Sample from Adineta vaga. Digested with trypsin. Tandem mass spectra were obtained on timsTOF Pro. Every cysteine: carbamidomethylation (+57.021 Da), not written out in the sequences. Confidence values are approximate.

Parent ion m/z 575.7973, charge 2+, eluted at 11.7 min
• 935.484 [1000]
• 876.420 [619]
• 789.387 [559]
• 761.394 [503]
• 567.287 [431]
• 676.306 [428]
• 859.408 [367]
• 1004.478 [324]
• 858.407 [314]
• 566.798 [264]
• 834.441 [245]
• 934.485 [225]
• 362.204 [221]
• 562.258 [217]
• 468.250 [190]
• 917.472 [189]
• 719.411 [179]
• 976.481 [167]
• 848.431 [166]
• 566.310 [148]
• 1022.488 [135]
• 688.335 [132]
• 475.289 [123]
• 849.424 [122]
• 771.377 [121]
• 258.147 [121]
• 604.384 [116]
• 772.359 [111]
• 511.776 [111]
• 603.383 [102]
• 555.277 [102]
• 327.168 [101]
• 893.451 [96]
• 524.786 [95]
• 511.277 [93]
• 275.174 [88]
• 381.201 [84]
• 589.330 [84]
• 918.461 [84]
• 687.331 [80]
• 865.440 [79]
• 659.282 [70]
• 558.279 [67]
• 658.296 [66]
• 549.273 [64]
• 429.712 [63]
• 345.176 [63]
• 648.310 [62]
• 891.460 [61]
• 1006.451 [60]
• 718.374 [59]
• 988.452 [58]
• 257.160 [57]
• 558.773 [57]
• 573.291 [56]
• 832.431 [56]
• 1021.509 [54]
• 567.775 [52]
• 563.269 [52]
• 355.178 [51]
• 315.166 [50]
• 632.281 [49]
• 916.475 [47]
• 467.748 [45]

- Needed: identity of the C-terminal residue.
  Residue: lysine (K).

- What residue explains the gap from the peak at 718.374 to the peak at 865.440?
  Subtraction gives 147.066, which matches the residue mass of phenylalanine (F) (147.068).

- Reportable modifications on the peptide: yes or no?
  No, nothing to report.

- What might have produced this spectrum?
  1. ERFENLSQK (confidence 99%)

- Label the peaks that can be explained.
  y2-H2O: 257.160
y2-NH3: 258.147
y2: 275.174
internal NLS: 315.166
y3-NH3: 345.176
y3: 362.204
b7-H2O++: 429.712
y4: 475.289
y8++: 511.277
y8++ isotope: 511.776
b4: 562.258
precursor-H2O++: 566.798
precursor-NH3++: 567.287
y5: 589.330
a5: 648.310
b5-H2O: 658.296
b5-NH3: 659.282
b5: 676.306
y6: 718.374
a6: 761.394
b6-H2O: 771.377
b6-NH3: 772.359
b6: 789.387
a7: 848.431
b7-H2O: 858.407
y7: 865.440
b7: 876.420
a8: 976.481
b8: 1004.478

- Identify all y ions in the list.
  y2, y3, y4, y5, y6, y7 and y8.

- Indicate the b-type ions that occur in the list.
  b4, b5, b6, b7 and b8.